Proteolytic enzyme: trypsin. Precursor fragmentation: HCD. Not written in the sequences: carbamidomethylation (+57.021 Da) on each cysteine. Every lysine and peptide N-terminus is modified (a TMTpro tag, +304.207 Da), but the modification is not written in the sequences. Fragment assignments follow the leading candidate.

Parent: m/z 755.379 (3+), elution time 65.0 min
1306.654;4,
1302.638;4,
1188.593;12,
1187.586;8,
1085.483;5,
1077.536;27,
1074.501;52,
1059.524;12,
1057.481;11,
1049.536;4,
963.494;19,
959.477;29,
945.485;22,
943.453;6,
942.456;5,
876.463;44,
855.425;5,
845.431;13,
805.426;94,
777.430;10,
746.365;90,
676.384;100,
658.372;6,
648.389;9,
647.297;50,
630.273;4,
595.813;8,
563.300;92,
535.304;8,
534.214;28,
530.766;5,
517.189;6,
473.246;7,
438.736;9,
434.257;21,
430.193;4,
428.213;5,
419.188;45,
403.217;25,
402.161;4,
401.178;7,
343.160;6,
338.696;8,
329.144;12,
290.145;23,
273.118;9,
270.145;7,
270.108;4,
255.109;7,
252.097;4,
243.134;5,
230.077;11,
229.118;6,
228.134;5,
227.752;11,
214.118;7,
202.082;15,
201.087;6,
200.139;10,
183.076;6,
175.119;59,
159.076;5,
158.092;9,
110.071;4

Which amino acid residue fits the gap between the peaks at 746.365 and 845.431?
The spacing of 99.066 matches valine (V), whose residue mass is 99.068.

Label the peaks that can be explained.
175.12 (y1 +R) | 290.15 (y2 +D) | 419.19 (y3 +E) | 534.21 (y4 +D) | 647.30 (y5 +L) | 746.37 (y6 +V) | 845.43 (y7 +V) | 959.48 (y8 +N) | 1074.50 (y9 +D) | 1187.59 (y10 +I) | 434.26 (b1 +E) | 563.30 (b2 +E) | 676.38 (b3 +I) | 805.43 (b4 +E) | 876.46 (b5 +A) | 963.49 (b6 +S) | 1077.54 (b7 +N) | 158.09 (y1-NH3) | 273.12 (y2-NH3) | 401.18 (y3-H2O) | 402.16 (y3-NH3) | 517.19 (y4-NH3) | 630.27 (y5-NH3) | 942.46 (y8-NH3) | 1057.48 (y9-NH3) | 658.37 (b3-H2O) | 945.49 (b6-H2O) | 1059.52 (b7-H2O) | 535.30 (a2) | 648.39 (a3) | 777.43 (a4) | 1049.54 (a7) | 159.08 (internal AS) | 183.08 (internal EA-H2O) | 200.14 (internal NI-CO) | 201.09 (internal EA) | 202.08 (internal SN) | 214.12 (internal NV) | 228.13 (internal NI) | 229.12 (internal ID) | 230.08 (internal DN) | 243.13 (internal EI) | 329.14 (internal DNV) | 343.16 (internal NID) | 428.21 (internal DNVV) | 430.19 (internal SNID) | 943.45 (y8-NH3 isotope) | 1188.59 (y10 isotope)

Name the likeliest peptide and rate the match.
EEIEASNIDNVVLDEDR [0.99]

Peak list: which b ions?
b1, b2, b3, b4, b5, b6 and b7.

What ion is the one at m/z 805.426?
The ion at m/z 805.426 is b4, corresponding to the first 4 residues (EEIE), charge 1+.

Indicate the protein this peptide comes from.
Transcription elongation factor SPT5 (SUPT5H, O00267), residues 103 to 119.